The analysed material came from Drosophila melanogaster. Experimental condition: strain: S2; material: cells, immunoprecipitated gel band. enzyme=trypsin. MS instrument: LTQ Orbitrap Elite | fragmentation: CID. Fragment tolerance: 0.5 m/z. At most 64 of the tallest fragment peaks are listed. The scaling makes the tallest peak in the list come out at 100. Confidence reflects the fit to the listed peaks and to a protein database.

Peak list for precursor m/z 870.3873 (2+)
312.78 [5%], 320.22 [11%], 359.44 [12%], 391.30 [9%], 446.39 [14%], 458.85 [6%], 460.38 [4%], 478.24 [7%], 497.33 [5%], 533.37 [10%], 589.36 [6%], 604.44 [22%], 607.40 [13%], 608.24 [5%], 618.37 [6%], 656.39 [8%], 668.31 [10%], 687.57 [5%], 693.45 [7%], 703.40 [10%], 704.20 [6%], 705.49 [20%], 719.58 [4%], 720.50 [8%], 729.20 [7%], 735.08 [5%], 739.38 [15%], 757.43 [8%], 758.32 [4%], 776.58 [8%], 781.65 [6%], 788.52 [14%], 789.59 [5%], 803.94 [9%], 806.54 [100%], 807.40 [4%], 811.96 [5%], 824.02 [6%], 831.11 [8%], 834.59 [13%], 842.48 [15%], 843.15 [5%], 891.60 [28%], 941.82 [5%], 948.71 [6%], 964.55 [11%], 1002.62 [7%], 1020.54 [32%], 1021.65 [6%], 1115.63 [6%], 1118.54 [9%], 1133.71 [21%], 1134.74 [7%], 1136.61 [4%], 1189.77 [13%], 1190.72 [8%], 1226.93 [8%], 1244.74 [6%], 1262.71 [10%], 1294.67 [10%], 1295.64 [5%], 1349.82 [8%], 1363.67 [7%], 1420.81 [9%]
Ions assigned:
ion	m/z
y10	1020.54
y9	891.60
y6	604.44
y11	1133.71
y7	705.49
y4	446.39
b11-H2O	1189.77
b5	607.40
y3	359.44
b8	964.55
b2	320.22
b12	1294.67
b6-NH3	703.40
y5	533.37
y12	1262.71
b3	391.30
b10-H2O	1118.54
y14	1420.81
b11-H2O isotope	1190.72
y13	1349.82
y8	776.58
b6	720.50
b13-H2O	1363.67
y10-H2O	1002.62
b4	478.24
y11 isotope	1134.74
y12-H2O	1244.74
b5-H2O	589.36
y10 isotope	1021.65
y11-H2O	1115.63
y7-H2O	687.57
b5 isotope	608.24
b12 isotope	1295.64
b4-H2O	460.38
b10	1136.61
ID: (+57.02)-FDASELEDATASSPSR
How sure: 55%
Alternative assignments: FD(+57.02)ASELEDATASSPSR, 20%
The site of the modification is ambiguous.